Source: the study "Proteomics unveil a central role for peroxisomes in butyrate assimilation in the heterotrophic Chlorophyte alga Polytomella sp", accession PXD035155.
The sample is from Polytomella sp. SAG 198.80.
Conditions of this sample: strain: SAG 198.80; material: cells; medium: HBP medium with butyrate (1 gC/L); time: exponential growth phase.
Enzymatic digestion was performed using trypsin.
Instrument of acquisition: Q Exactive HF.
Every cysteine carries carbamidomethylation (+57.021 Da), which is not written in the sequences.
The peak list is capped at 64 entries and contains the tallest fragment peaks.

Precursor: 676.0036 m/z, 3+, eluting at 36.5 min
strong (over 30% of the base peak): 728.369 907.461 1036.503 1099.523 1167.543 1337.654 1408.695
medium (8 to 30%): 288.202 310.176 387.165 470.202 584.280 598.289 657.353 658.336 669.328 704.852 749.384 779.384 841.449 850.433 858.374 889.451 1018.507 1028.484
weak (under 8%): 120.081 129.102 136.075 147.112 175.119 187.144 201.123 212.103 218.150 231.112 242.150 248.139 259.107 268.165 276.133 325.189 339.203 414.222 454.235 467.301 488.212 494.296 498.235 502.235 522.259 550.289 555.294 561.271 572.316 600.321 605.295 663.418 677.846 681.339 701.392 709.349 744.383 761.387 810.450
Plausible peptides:
  QFQTIAGLMEGTARPDYK	99%
Formula: C89H140N24O28S
Share of listed intensity explained: 71%
Neutral mass: 2024.989 Da
Residues whose order the peaks leave open: Q1-F2, Q3-T4, G7-L8, A13-R14, P15-D16
Fragment ions:
907.46,y8
1036.50,y9
1167.54,y10
1408.70,y13
1337.65,y12
728.37,b7-H2O
850.43,y7
1018.51,y9-H2O
704.85,y13++
841.45,b8-H2O
310.18,y2
889.45,y8-H2O
584.28,y10++
669.33,y12++
387.17,b3-NH3
749.38,y6
488.21,b4-NH3
600.32,b5-H2O
242.15,internal IAG
248.14,a2
522.26,y4
129.10,y1-H2O
147.11,y1
761.39,y14++
136.08,Y immonium
276.13,b2
120.08,F immonium
259.11,b2-NH3
454.24,y8++